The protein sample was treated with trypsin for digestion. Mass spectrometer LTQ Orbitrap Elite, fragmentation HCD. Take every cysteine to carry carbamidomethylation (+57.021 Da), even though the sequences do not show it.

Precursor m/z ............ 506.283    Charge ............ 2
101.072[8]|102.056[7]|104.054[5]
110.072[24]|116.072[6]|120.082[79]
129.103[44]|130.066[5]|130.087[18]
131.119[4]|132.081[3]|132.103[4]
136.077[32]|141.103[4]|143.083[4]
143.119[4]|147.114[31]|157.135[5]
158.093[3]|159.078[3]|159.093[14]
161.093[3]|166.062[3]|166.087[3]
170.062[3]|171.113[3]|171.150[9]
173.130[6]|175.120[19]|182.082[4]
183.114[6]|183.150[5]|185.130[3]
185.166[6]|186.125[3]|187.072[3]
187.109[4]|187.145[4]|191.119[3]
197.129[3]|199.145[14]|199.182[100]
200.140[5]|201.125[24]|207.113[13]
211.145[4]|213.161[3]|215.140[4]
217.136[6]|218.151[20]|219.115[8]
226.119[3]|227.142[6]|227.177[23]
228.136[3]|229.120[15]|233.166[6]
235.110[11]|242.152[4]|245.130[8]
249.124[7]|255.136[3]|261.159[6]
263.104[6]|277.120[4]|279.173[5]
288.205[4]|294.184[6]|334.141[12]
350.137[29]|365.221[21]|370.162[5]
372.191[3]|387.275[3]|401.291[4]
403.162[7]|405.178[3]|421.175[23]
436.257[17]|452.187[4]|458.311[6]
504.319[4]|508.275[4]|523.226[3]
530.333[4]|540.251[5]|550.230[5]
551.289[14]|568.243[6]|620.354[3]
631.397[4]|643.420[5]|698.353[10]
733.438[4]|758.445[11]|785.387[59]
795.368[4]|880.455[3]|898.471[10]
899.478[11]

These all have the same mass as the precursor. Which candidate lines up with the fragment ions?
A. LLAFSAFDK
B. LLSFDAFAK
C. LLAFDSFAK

The answer is B, LLSFDAFAK. In terms of matched b and y ions, the counts are 4 for A, 9 for B and 6 for C.

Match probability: 99%
Matched peaks:
* 120.082 = Imm-F
* 129.103 = y1-H2O
* 130.087 = y1-NH3
* 147.114 = y1
* 159.078 = int DA-CO
* 187.072 = int DA
* 191.119 = int AF-CO
* 199.182 = a2
* 200.140 = y2-H2O
* 201.125 = y2-NH3
* 207.113 = int SF-CO
* 218.151 = y2
* 219.115 = int AF
* 227.177 = b2
* 235.110 = int SF
* 263.104 = int FD
* 334.141 = int FDA
* 350.137 = int SFD
* 365.221 = y3
* 405.178 = int DAFA
* 421.175 = int SFDA
* 436.257 = y4
* 551.289 = y5
* 698.353 = y6
* 785.387 = y7
* 880.455 = y8-H2O
* 898.471 = y8
* 899.478 = y8 13C